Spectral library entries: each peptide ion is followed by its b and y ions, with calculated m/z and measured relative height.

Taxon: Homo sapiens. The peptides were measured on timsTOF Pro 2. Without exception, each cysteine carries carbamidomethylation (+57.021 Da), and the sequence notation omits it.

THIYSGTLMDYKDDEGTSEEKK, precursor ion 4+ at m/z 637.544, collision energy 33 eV
    352.198=300 = b3
    404.250=337 = y3
    515.261=125 = b4
    620.325=350 = y5
    633.296=375 = y11++
    659.315=999 = b6
    714.828=262 = y12++
    760.362=599 = b7
    778.394=325 = y7
    837.862=487 = y14++
    1137.491=275 = y10

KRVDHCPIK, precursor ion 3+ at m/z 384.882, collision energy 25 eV
    260.197=416 = y2
    285.203=999 = b2
    318.682=385 = b5++
    357.250=114 = y3
    384.272=343 = b3
    398.698=427 = b6++
    499.299=489 = b4
    503.766=843 = b8++
    512.771=250 = y8++
    517.280=427 = y4
    636.358=739 = b5
    796.388=666 = b6

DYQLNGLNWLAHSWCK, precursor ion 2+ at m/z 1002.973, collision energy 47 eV
    307.143=726 = y2
    580.255=659 = y4
    804.389=726 = b7
    1201.557=250 = y9
    1371.663=272 = y11
    1598.790=999 = y13

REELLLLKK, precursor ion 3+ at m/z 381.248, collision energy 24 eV
    275.208=401 = y2
    388.292=487 = y3
    415.194=555 = b3
    501.376=418 = y4
    528.278=598 = b4
    614.460=999 = y5
    641.362=640 = b5

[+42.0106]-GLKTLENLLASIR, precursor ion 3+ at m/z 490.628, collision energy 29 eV
    288.203=169 = y2
    442.266=85 = b4
    446.272=483 = y4
    548.324=999 = b10++
    555.350=288 = b5
    915.526=102 = y8
    1028.610=110 = y9

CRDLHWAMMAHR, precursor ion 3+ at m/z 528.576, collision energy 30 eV
    312.178=662 = y2
    341.658=775 = b5++
    432.166=281 = b3
    434.698=999 = b6++
    470.216=505 = b7++
    514.255=438 = y4
    535.737=618 = b8++
    545.250=517 = b4
    601.257=707 = b9++
    634.295=550 = y10++
    645.296=292 = y5
    682.309=786 = b5
    716.333=505 = y6
    902.412=348 = y7

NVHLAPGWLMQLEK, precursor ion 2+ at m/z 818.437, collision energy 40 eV
    351.178=327 = b3
    389.239=206 = y3
    464.262=999 = b4
    517.298=506 = y4
    535.299=524 = b5
    632.352=224 = b6
    648.339=242 = y5
    761.423=202 = y6
    875.452=54 = b8
    988.536=45 = b9
    1004.523=157 = y8
    1101.576=296 = y9
    1119.577=161 = b10
    1172.613=390 = y10
    1247.635=99 = b11
    1285.697=94 = y11
    1360.719=94 = b12
    1422.756=193 = y12

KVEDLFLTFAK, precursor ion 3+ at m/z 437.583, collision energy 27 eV
    218.150=431 = y2
    228.171=276 = b2
    357.213=620 = b3
    365.218=500 = y3
    366.700=115 = b6++
    466.266=511 = y4
    472.240=368 = b4
    579.350=270 = y5
    585.324=999 = b5
    732.393=69 = b6

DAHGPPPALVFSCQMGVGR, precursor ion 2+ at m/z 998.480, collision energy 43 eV
    324.130=444 = b3
    381.152=987 = b4
    478.204=444 = b5
    672.310=333 = b7
    743.347=444 = b8
    955.500=247 = b10
    1041.460=999 = y9
    1102.568=136 = b11
    1140.529=382 = y10
    1421.703=641 = y13
    1518.756=395 = y14
    1672.830=345 = y16